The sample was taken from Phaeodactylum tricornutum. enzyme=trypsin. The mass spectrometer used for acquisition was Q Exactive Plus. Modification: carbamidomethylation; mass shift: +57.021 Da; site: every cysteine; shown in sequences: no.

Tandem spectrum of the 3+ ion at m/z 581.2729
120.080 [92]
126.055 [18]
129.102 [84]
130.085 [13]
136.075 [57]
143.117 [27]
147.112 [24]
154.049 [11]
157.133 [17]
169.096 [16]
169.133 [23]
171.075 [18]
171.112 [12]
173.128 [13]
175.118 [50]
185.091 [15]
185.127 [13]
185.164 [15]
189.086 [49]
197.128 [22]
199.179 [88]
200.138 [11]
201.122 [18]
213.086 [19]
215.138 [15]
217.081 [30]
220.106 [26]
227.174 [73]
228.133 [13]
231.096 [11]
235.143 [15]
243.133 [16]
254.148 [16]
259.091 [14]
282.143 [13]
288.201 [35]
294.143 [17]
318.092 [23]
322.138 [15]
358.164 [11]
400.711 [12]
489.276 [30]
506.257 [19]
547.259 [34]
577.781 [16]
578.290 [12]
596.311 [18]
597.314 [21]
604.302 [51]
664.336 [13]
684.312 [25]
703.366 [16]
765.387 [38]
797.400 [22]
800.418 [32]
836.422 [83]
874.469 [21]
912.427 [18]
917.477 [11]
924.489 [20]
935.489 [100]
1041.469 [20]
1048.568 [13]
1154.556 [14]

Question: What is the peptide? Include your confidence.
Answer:
1. SEEELLEDLHGWER 99%

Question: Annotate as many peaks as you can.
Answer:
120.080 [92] [unassigned]
126.055 [18] [unassigned]
129.102 [84] [unassigned]
130.085 [13] [unassigned]
136.075 [57] [unassigned]
143.117 [27] [unassigned]
147.112 [24] [unassigned]
154.049 [11] [unassigned]
157.133 [17] [unassigned]
169.096 [16] [unassigned]
169.133 [23] [unassigned]
171.075 [18] [unassigned]
171.112 [12] [unassigned]
173.128 [13] [unassigned]
175.118 [50] [y_1]
185.091 [15] [unassigned]
185.127 [13] [unassigned]
185.164 [15] [unassigned]
189.086 [49] [a_2]
197.128 [22] [unassigned]
199.179 [88] [unassigned]
200.138 [11] [unassigned]
201.122 [18] [unassigned]
213.086 [19] [unassigned]
215.138 [15] [unassigned]
217.081 [30] [b_2]
220.106 [26] [unassigned]
227.174 [73] [unassigned]
228.133 [13] [unassigned]
231.096 [11] [unassigned]
235.143 [15] [unassigned]
243.133 [16] [unassigned]
254.148 [16] [unassigned]
259.091 [14] [unassigned]
282.143 [13] [unassigned]
288.201 [35] [unassigned]
294.143 [17] [unassigned]
318.092 [23] [unassigned]
322.138 [15] [unassigned]
358.164 [11] [unassigned]
400.711 [12] [unassigned]
489.276 [30] [unassigned]
506.257 [19] [unassigned]
547.259 [34] [y_4]
577.781 [16] [y_9++]
578.290 [12] [unassigned]
596.311 [18] [unassigned]
597.314 [21] [unassigned]
604.302 [51] [unassigned]
664.336 [13] [unassigned]
684.312 [25] [y_5]
703.366 [16] [unassigned]
765.387 [38] [unassigned]
797.400 [22] [y_6]
800.418 [32] [unassigned]
836.422 [83] [unassigned]
874.469 [21] [unassigned]
912.427 [18] [y_7]
917.477 [11] [unassigned]
924.489 [20] [unassigned]
935.489 [100] [unassigned]
1041.469 [20] [y_8]
1048.568 [13] [unassigned]
1154.556 [14] [y_9]

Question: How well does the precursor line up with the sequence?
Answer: Error +0.8 ppm vs. calculated m/z 581.2724.

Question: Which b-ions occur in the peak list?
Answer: b2.

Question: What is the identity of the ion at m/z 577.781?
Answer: Ion: y_9++. m/z: 577.781. Corresponds to the last 9 residues (LEDLHGWER), charge 2+.